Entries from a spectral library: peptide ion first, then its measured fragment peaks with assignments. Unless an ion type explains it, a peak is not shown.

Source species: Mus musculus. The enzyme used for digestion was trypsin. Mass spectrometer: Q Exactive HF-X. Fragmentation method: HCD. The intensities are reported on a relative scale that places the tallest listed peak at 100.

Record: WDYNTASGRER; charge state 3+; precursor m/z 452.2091
136.076 58 immonium Y
159.091 100 immonium W
175.119 53 y1
302.116 8 b2
338.181 9 y6++
388.704 18 y7++
437.208 16 y8-NH3++
445.725 38 y8++
527.257 77 y9++
584.770 99 y10++
587.289 16 y5-NH3
658.324 14 y6-NH3
Probability correct: 99%

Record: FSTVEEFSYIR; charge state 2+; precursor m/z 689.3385
120.081 100 immonium F
175.119 31 y1
207.113 25 a2
235.108 16 b2
318.145 41 b3-H2O
538.299 16 y4
685.367 26 y5
814.409 31 y6
943.452 63 y7
1042.520 21 y8
1143.569 16 y9
1230.606 8 y10
Probability correct: 99%